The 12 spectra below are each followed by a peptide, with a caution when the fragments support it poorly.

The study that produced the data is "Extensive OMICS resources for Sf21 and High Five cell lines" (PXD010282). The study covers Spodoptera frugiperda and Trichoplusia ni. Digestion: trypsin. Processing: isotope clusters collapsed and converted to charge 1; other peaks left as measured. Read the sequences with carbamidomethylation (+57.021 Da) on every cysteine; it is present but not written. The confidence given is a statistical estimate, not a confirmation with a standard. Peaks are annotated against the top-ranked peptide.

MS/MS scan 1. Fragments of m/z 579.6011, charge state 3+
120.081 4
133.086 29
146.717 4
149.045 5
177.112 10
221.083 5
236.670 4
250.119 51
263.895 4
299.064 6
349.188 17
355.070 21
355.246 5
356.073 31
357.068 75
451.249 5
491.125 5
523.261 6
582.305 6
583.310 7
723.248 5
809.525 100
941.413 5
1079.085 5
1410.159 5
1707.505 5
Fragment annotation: nothing assigned
Likeliest peptide: unassigned
Precursor neutral mass: 1735.781 Da

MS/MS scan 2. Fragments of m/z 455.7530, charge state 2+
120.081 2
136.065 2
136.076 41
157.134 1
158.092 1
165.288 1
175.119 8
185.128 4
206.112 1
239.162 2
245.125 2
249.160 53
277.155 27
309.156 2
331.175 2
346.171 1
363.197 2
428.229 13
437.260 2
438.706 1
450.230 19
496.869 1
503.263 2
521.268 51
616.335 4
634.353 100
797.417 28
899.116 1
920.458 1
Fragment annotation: y1 = 175.119; y3 = 363.197; y4 = 450.230; y5 = 521.268; y6 = 634.353; y7 = 797.417; b2 = 277.155; y1-NH3 = 158.092; y2-NH3 = 245.125; y3-NH3 = 346.171; a2 = 249.160; LA-CO internal = 157.134; LA internal = 185.128; immonium Y = 136.076
Likeliest peptide: LYLASTSR (almost certain)
Theoretical neutral mass: 909.4920 Da
Mass error: -0.6 ppm
Precursor neutral mass: 909.491 Da
Order not fixed by the main ion series: T6-S7

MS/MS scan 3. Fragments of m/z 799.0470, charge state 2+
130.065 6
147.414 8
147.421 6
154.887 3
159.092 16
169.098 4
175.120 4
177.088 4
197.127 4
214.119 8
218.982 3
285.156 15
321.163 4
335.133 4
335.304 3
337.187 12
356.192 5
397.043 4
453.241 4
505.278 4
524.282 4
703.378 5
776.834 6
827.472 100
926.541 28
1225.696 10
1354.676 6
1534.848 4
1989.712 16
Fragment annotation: nothing assigned
Likeliest peptide: unassigned
Precursor neutral mass: 1596.079 Da

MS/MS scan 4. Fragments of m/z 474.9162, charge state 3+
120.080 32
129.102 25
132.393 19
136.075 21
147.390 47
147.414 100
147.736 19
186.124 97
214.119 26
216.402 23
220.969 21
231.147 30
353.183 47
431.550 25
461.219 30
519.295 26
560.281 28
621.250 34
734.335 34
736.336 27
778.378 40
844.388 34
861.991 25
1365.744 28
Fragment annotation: nothing assigned
Likeliest peptide: unidentified
Precursor neutral mass: 1421.727 Da

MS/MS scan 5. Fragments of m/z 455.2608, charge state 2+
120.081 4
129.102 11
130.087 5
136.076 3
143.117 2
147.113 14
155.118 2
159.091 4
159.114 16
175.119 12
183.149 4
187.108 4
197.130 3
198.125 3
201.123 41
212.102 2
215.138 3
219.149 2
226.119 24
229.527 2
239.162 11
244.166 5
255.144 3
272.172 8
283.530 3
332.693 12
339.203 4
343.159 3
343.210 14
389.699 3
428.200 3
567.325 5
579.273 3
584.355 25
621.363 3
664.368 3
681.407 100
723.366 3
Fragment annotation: y1 = 175.119; y2 = 272.172; y3 = 343.210; y5 = 584.355; y6 = 681.407; b5 = 567.325; y2-NH3 = 255.144; y6-NH3 2+ = 332.693; a2 = 201.123; PQ-CO internal = 198.125; PQ internal = 226.119; LPQ internal = 339.203
Likeliest peptide: DLPQIAPR (more likely than not)
Precursor neutral mass: 908.507 Da

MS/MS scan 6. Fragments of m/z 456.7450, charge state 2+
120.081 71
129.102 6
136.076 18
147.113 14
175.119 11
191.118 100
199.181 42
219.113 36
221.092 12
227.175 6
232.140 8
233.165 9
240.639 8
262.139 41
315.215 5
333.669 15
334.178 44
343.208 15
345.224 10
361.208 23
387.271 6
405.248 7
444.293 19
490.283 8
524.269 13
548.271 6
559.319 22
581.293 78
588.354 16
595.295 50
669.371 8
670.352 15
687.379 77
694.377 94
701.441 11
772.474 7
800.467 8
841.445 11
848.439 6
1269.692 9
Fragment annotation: y1 = 147.113; y2 = 262.139; y3 = 361.208; y4 = 524.269; y5 = 581.293; y6 = 694.377; y7 = 841.445; b2 = 219.113; y1-H2O = 129.102; a2 = 191.118; GY internal = 221.092; LGY internal = 334.178; immonium F = 120.081; immonium Y = 136.076
Likeliest peptide: AFLGYVDK (almost certain)
Theoretical neutral mass: 911.4753 Da
Mass error: +0.2 ppm
Precursor neutral mass: 911.475 Da
Order not fixed by the main ion series: none

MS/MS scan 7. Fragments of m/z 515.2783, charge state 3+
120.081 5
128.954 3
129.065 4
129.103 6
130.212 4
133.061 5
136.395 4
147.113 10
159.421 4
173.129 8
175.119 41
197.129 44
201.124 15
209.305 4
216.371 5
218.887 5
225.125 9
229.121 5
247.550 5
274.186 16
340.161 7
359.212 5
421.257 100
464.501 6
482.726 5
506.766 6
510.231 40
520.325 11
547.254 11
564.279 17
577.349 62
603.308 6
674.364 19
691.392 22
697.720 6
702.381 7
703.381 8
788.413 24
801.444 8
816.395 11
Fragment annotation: nothing assigned
Likeliest peptide: no confident match
Precursor neutral mass: 1542.813 Da

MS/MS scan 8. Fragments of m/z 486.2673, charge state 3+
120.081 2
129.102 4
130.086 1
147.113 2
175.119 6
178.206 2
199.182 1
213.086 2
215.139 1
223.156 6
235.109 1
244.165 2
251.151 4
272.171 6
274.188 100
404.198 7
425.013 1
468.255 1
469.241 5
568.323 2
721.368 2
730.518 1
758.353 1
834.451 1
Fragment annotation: nothing assigned
Likeliest peptide: none found
Precursor neutral mass: 1455.780 Da

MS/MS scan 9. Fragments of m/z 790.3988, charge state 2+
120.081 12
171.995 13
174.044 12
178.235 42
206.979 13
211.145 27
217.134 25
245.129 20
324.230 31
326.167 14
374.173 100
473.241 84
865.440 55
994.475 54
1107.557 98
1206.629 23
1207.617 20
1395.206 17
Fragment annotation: nothing assigned
Likeliest peptide: unidentified
Precursor neutral mass: 1578.783 Da

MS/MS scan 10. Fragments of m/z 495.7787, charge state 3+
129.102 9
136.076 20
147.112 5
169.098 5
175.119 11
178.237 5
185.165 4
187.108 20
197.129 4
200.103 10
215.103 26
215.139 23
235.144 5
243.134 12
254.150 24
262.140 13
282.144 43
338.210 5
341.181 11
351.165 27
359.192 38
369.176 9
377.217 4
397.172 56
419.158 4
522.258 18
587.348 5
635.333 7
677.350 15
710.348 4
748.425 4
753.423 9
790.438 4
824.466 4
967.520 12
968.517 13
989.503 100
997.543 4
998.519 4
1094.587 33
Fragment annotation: nothing assigned
Likeliest peptide: unknown
Precursor neutral mass: 1484.314 Da

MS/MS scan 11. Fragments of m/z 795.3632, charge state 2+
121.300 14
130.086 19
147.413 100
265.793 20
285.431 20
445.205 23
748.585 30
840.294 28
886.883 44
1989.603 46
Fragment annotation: b4 = 445.205
Likeliest peptide: ELMAEFNCTYRR (about even)
Precursor neutral mass: 1588.712 Da

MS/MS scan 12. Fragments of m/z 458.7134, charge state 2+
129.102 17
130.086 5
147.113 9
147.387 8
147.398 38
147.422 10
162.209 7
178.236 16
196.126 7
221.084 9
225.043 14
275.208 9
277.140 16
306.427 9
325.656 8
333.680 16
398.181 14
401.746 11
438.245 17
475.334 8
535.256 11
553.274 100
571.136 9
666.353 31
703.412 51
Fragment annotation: nothing assigned
Likeliest peptide: no confident match
Precursor neutral mass: 915.412 Da